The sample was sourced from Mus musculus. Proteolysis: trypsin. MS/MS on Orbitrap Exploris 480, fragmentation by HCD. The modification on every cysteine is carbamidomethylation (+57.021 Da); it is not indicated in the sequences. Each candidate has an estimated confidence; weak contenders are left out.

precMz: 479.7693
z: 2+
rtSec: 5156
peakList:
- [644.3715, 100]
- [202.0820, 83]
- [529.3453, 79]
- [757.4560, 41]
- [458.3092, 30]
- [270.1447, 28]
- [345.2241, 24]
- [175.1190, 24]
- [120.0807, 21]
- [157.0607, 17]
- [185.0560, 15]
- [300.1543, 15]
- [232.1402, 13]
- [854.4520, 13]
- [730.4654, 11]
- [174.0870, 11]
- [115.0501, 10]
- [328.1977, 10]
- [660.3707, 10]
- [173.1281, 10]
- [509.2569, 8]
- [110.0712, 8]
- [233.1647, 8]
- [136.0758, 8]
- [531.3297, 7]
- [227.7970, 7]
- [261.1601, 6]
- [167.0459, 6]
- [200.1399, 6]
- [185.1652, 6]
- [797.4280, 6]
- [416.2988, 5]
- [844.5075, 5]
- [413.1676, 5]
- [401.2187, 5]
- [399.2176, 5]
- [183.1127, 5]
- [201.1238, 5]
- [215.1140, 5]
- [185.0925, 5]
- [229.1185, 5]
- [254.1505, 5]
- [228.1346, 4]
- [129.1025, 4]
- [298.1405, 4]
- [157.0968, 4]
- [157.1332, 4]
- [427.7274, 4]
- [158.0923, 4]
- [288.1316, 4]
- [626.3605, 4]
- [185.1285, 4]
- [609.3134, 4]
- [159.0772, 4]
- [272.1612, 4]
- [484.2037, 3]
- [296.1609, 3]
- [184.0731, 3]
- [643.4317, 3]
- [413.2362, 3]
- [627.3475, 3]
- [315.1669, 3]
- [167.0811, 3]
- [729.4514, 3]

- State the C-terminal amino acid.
  It is arginine (R).

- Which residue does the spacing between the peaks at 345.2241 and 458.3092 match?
  Difference 113.0851, in line with leucine or isoleucine (L/I) (residue mass 113.0841).

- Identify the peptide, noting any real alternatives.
  SNIDALLGR [99%]

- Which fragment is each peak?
  157.1332 is internal-AL-CO, 158.0923 is y1-NH3, 174.0870 is a2, 175.1190 is y1, 184.0731 is b2-H2O, 185.0560 is b2-NH3, 185.1285 is internal-AL, 200.1399 is internal-NI-CO, 201.1238 is internal-ID-CO, 202.0820 is b2, 215.1140 is y2-NH3, 228.1346 is internal-NI, 229.1185 is internal-ID, 232.1402 is y2, 298.1405 is b3-NH3, 300.1543 is internal-IDA, 315.1669 is b3, 328.1977 is y3-NH3, 345.2241 is y3, 413.1676 is b4-NH3, 413.2362 is internal-IDAL, 458.3092 is y4, 484.2037 is b5-NH3, 529.3453 is y5, 626.3605 is y6-H2O, 627.3475 is y6-NH3, 644.3715 is y6, 757.4560 is y7
Probable co-eluting peptide: IFASIAPSIYGHEDIKR/4 at m/z 480.01, with 261.1601 is b2, 416.2988 is y3, 660.3707 is y5, 797.4280 is y6, 854.4520 is y7